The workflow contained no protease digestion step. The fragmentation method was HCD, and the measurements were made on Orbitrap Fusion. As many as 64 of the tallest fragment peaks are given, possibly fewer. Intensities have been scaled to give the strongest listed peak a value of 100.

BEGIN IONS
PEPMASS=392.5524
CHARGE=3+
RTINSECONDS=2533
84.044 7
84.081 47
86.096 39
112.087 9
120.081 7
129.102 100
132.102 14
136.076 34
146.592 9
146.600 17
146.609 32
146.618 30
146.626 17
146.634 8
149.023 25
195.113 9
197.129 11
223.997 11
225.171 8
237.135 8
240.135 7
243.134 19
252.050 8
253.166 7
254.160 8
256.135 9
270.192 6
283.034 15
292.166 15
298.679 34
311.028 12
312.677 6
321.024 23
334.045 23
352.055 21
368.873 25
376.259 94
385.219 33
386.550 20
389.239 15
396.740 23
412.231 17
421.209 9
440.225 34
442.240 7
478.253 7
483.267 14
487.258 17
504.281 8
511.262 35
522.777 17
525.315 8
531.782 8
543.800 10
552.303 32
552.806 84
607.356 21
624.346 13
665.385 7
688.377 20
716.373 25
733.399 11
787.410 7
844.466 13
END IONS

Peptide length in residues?
The peptide is 10 residues long.

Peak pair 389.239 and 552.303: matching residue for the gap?
The peaks are 163.064 apart, matching tyrosine (Y) with residue mass 163.063.

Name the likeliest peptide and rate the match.
APRGELYKEL
Confidence in the match: very high

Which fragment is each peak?
132.102 y1, 389.239 y3, 552.303 y4, 665.385 y5, 504.281 y8++, 552.806 y9++, 368.873 y9+++, 511.262 b5, 256.135 b5++, 624.346 b6, 312.677 b6++, 787.410 b7, 522.777 b9++, 243.134 y2-H2O, 543.800 y9-H2O++, 483.267 a5, 386.550 prec-H2O+++, 421.209 internal YKE, 440.225 internal PRGE, 716.373 internal PRGELY, 84.044 imm E-H2O, 84.081 imm K-NH3, 86.096 imm L/I, 112.087 imm R-NH3, 136.076 imm Y